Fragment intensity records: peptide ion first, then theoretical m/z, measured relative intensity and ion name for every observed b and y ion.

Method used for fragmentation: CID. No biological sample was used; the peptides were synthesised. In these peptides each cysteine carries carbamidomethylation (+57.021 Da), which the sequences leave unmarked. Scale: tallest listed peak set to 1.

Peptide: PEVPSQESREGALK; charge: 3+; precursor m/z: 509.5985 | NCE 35
(147.113 0.003)[y1] (166.121 0.001)[y3++] (194.631 0.001)[y4++] (227.103 0.198)[b2] (259.153 0.001)[y5++]
(260.197 0.006)[y2] (326.171 0.102)[b3] (331.234 0.001)[y3] (337.203 0.001)[y6++] (380.719 0.057)[y7++]
(388.255 0.013)[y4] (423.224 0.001)[b4] (445.241 0.003)[y8++] (505.749 0.001)[b9++] (510.256 0.001)[b5]
(517.298 0.002)[y5] (552.786 0.024)[y10++] (570.270 0.011)[b10++] (598.781 0.003)[b11++] (601.312 1.000)[y11++]
(634.299 0.037)[b12++] (638.314 0.003)[b6] (650.846 0.610)[y12++] (673.399 0.003)[y6] (690.841 0.029)[b13++]
(715.368 0.190)[y13++] (760.431 0.007)[y7] (767.357 0.013)[b7] (854.389 0.001)[b8] (889.474 0.006)[y8]
(1010.490 0.001)[b9] (1017.532 0.002)[y9] (1104.564 0.002)[y10] (1139.533 0.001)[b10] (1196.554 0.001)[b11]
(1201.617 0.001)[y11] (1267.591 0.001)[b12]

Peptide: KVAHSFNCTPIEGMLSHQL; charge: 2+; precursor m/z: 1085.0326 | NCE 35
(397.219 0.056)[y3] (436.267 0.034)[b4] (484.251 0.045)[y4] (514.266 0.012)[y9++] (523.248 0.014)[b9++]
(523.299 0.014)[b5] (571.774 0.001)[b10++] (597.336 0.046)[y5] (613.316 0.007)[y11++] (628.316 0.015)[b11++]
(670.367 0.038)[b6] (692.838 0.008)[b12++] (693.331 0.008)[y12++] (721.348 0.015)[b13++] (728.376 0.032)[y6]
(750.353 0.009)[y13++] (784.410 0.049)[b7] (785.397 0.185)[y7] (843.411 0.017)[b15++] (867.403 0.024)[y15++]
(886.927 0.029)[b16++] (914.440 0.115)[y8] (935.932 0.102)[y16++] (944.441 0.077)[b8] (955.456 0.306)[b17++]
(971.451 0.165)[y17++] (1019.485 1.000)[b18++] (1020.985 0.164)[y18++] (1027.524 0.186)[y9] (1045.488 0.216)[b9]

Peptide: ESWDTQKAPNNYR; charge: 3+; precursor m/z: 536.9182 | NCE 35
(175.119 0.006)[y1] (217.082 0.013)[b2] (226.616 0.001)[y3++] (332.164 0.595)[y5++] (338.182 0.011)[y2]
(367.683 0.097)[y6++] (403.161 0.010)[b3] (431.730 0.324)[y7++] (438.198 0.015)[b7++] (452.225 0.056)[y3]
(473.717 0.094)[b8++] (495.759 0.332)[y8++] (518.188 0.013)[b4] (522.243 0.011)[b9++] (546.283 0.181)[y9++]
(566.268 0.067)[y4] (579.265 0.002)[b10++] (603.797 0.226)[y10++] (619.236 0.003)[b5] (636.286 0.004)[b11++]
(663.321 1.000)[y5] (696.836 0.191)[y11++] (734.358 0.046)[y6] (740.352 0.046)[y12++] (747.294 0.008)[b6]
(862.453 0.007)[y7] (875.389 0.007)[b7] (946.427 0.014)[b8] (990.512 0.001)[y8]

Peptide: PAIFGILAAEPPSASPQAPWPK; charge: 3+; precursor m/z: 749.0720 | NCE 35
(215.626 0.001)[y3++] (244.166 0.008)[y2] (264.152 0.002)[y4++] (282.181 0.007)[b3] (412.227 0.039)[y7++]
(429.250 0.006)[b4] (430.245 0.005)[y3] (455.743 0.022)[y8++] (486.271 0.007)[b5] (491.261 0.002)[y9++]
(527.298 0.029)[y4] (583.304 0.028)[y11++] (598.335 0.018)[y5] (599.355 0.118)[b6] (631.830 1.000)[y12++]
(696.351 0.061)[y13++] (712.439 0.086)[b7] (726.393 0.019)[y6] (731.870 0.086)[y14++] (767.388 0.050)[y15++]
(783.476 0.058)[b8] (823.446 0.175)[y7] (823.930 0.175)[y16++] (854.513 0.075)[b9] (880.473 0.007)[y17++]
(908.983 0.011)[y18++] (910.478 0.063)[y8] (981.515 0.023)[y9] (982.517 0.022)[y19++] (983.556 0.489)[b10]
(1039.059 0.011)[y20++] (1068.547 0.005)[y10] (1074.578 0.004)[y21++] (1080.609 0.009)[b11] (1165.600 0.029)[y11]
(1177.662 0.001)[b12] (1262.653 0.052)[y12] (1264.694 0.004)[b13] (1335.731 0.008)[b14] (1391.695 0.001)[y13]
(1422.763 0.016)[b15] (1462.733 0.001)[y14] (1718.911 0.001)[b18]

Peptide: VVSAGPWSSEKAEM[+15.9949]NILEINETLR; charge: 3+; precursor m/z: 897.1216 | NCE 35
(286.176 0.010)[b3] (288.203 0.019)[y2] (357.213 0.010)[b4] (373.214 0.005)[y6++] (389.251 0.032)[y3]
(414.235 0.023)[b5] (494.277 0.011)[y8++] (511.287 0.007)[b6] (518.293 0.051)[y4] (600.306 0.010)[b12++]
(632.336 0.227)[y5] (681.358 0.026)[y11++] (697.367 0.037)[b7] (738.345 0.062)[b14++] (745.420 0.259)[y6]
(781.398 0.034)[y13++] (784.399 0.046)[b8] (795.367 0.136)[b15++] (845.446 0.046)[y14++] (851.909 0.768)[b16++]
(871.431 0.024)[b9] (874.463 0.391)[y7] (908.451 0.088)[b17++] (909.967 0.036)[y15++] (953.483 0.098)[y16++]
(972.972 0.097)[b18++] (987.547 0.945)[y8] (996.999 0.064)[y17++] (1000.473 0.026)[b10] (1100.631 0.049)[y9]
(1128.568 0.017)[b11] (1138.565 0.540)[y19++] (1151.057 0.051)[b21++] (1167.076 0.527)[y20++] (1199.605 0.025)[b12]
(1201.581 0.093)[b22++] (1202.594 0.227)[y21++] (1214.674 0.070)[y10] (1246.110 1.000)[y22++] (1295.645 0.015)[y23++]
(1328.648 0.026)[b13] (1361.709 0.016)[y11] (1475.683 0.008)[b14] (1490.752 0.005)[y12] (1561.789 0.005)[y13]
(1589.726 0.005)[b15] (1689.884 0.001)[y14] (1702.811 0.006)[b16] (1815.895 0.002)[b17] (1818.927 0.001)[y15]
(1905.959 0.001)[y16] (1944.937 0.001)[b18]

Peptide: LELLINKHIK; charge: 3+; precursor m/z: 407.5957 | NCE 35
(130.602 0.018)[y2++] (147.113 0.033)[y1] (199.132 0.047)[y3++] (243.134 0.577)[b2] (260.197 0.035)[y2]
(263.179 0.008)[y4++] (320.200 0.028)[y5++] (356.218 0.065)[b3] (397.256 0.081)[y3] (469.302 0.098)[b4]
(481.295 0.503)[b8++] (525.351 0.030)[y4] (537.837 0.036)[b9++] (554.348 1.000)[y9++] (582.386 0.168)[b5]
(639.394 0.051)[y5] (696.429 0.003)[b6] (752.478 0.065)[y6] (824.524 0.003)[b7] (865.562 0.006)[y7]
(961.583 0.015)[b8] (978.646 0.001)[y8]

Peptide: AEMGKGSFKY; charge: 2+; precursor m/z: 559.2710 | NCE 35
(182.081 0.064)[y1] (201.087 0.228)[b2] (259.126 0.003)[b5++] (301.153 0.003)[y5++] (310.176 0.080)[y2]
(331.152 0.003)[b7++] (332.127 0.029)[b3] (365.200 0.014)[y6++] (389.149 0.030)[b4] (393.711 0.017)[y7++]
(404.687 0.002)[b8++] (457.245 0.041)[y3] (459.231 1.000)[y8++] (468.734 0.123)[b9++] (517.244 0.050)[b5]
(523.752 0.113)[y9++] (544.277 0.029)[y4] (574.265 0.023)[b6] (601.298 0.190)[y5] (661.297 0.060)[b7]
(729.393 0.054)[y6] (786.414 0.300)[y7] (808.366 0.271)[b8] (917.455 0.336)[y8] (936.461 0.173)[b9]
(1046.498 0.005)[y9]

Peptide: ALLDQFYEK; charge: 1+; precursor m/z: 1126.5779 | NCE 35
(413.239 0.071)[b4] (439.219 0.346)[y3] (541.298 0.089)[b5] (586.287 0.514)[y4] (688.366 0.312)[b6]
(714.346 1.000)[y5] (829.373 0.472)[y6] (851.430 0.234)[b7] (942.457 0.404)[y7] (980.472 0.349)[b8]
(1055.541 0.054)[y8]

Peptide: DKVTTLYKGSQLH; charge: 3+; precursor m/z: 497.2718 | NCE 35
(156.077 0.195)[y1] (172.102 0.002)[b3++] (199.113 0.013)[y3++] (242.629 0.007)[y4++] (244.129 0.106)[b2]
(269.161 0.046)[y2] (271.140 0.014)[y5++] (273.150 0.018)[b5++] (335.188 0.062)[y6++] (343.198 0.126)[b3]
(397.219 0.040)[y3] (411.224 0.014)[b7++] (416.719 0.074)[y7++] (444.245 0.094)[b4] (473.261 0.072)[y8++]
(475.271 0.068)[b8++] (484.251 0.084)[y4] (503.782 0.014)[b9++] (523.785 0.173)[y9++] (541.273 0.427)[y5]
(545.293 0.050)[b5] (547.298 0.033)[b10++] (574.309 0.583)[y10++] (611.327 0.059)[b11++] (623.843 1.000)[y11++]
(658.377 0.144)[b6] (667.869 0.233)[b12++] (669.368 0.171)[y6] (821.440 0.121)[b7] (832.431 0.077)[y7]
(945.515 0.021)[y8] (949.535 0.009)[b8] (1006.557 0.002)[b9] (1046.563 0.016)[y9] (1093.589 0.009)[b10]
(1147.611 0.002)[y10] (1221.647 0.002)[b11]

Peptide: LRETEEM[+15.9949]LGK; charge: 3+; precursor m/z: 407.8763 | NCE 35
(147.113 0.046)[y1] (159.113 0.004)[y3++] (200.121 0.025)[b3++] (204.134 0.347)[y2] (232.631 0.082)[y4++]
(250.645 0.174)[b4++] (270.192 0.145)[b2] (297.152 0.329)[y5++] (315.166 1.000)[b5++] (317.218 0.432)[y3]
(361.673 0.099)[y6++] (379.688 0.406)[b6++] (399.235 0.495)[b3] (412.197 0.011)[y7++] (453.205 0.375)[b7++]
(464.254 0.544)[y4] (476.718 0.020)[y8++] (500.283 0.320)[b4] (509.747 0.127)[b8++] (538.258 0.101)[b9++]
(554.769 0.146)[y9++] (593.296 0.906)[y5] (629.325 0.290)[b5] (722.339 0.065)[y6] (758.368 0.045)[b6]
(823.387 0.001)[y7] (905.403 0.041)[b7]

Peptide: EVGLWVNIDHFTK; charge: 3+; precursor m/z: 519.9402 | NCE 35
(198.118 0.001)[y3++] (229.118 0.009)[b2] (248.160 0.001)[y2] (266.648 0.003)[y4++] (286.140 0.003)[b3]
(324.161 0.004)[y5++] (380.703 0.016)[y6++] (395.229 0.001)[y3] (399.224 0.002)[b4] (437.725 0.157)[y7++]
(487.259 0.507)[y8++] (532.288 0.001)[y4] (580.298 1.000)[y9++] (585.303 0.002)[b5] (636.840 0.018)[y10++]
(647.315 0.003)[y5] (665.351 0.287)[y11++] (706.354 0.001)[b12++] (714.885 0.002)[y12++] (760.399 0.002)[y6]
(798.414 0.001)[b7] (874.442 0.006)[y7] (911.499 0.001)[b8]

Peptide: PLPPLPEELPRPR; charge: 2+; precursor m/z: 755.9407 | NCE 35
(272.172 0.006)[y2] (308.197 0.013)[b3] (384.230 0.007)[y6++] (405.250 0.003)[b4] (428.273 0.002)[y3]
(497.277 0.029)[y8++] (518.334 0.012)[b5] (525.326 0.015)[y4] (553.819 0.008)[y9++] (602.346 0.013)[y10++]
(615.386 0.007)[b6] (638.410 0.049)[y5] (650.872 1.000)[y11++] (707.414 0.048)[y12++] (744.429 0.026)[b7]
(767.452 0.017)[y6] (873.472 0.017)[b8] (896.495 0.004)[y7] (986.556 0.009)[b9] (993.548 0.057)[y8]
(1083.609 0.002)[b10] (1106.632 0.008)[y9] (1203.684 0.024)[y10] (1239.710 0.011)[b11] (1300.737 0.016)[y11]
(1336.762 0.009)[b12]